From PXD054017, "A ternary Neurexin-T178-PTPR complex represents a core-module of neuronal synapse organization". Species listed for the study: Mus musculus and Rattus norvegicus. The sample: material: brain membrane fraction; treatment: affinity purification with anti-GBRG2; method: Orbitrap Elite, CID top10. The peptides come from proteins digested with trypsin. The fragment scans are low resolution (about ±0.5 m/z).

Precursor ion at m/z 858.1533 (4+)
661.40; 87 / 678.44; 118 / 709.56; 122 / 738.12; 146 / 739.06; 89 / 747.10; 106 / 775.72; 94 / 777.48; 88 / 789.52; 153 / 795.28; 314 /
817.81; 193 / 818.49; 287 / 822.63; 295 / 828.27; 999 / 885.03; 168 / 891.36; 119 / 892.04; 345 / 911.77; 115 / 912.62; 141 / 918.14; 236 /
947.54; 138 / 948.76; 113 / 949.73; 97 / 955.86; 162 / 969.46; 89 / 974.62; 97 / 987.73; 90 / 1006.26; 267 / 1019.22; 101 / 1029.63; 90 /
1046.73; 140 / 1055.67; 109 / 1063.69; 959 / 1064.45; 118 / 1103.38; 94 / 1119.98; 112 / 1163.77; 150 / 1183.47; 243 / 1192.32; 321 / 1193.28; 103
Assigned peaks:
969.46: y9
738.12: y14^2+
1063.69: y19^2+
1192.32: y22^2+
678.44: b6
777.48: b7
947.54: b9
1046.73: b10
661.40: b6-NH3
1029.63: b10-NH3
Potential peptides:
* SSYLNIVGLVGSIDN(deam)DFC(cam)GTDMTIGTDSALHR [40%]
Observed mass: 3428.584 Da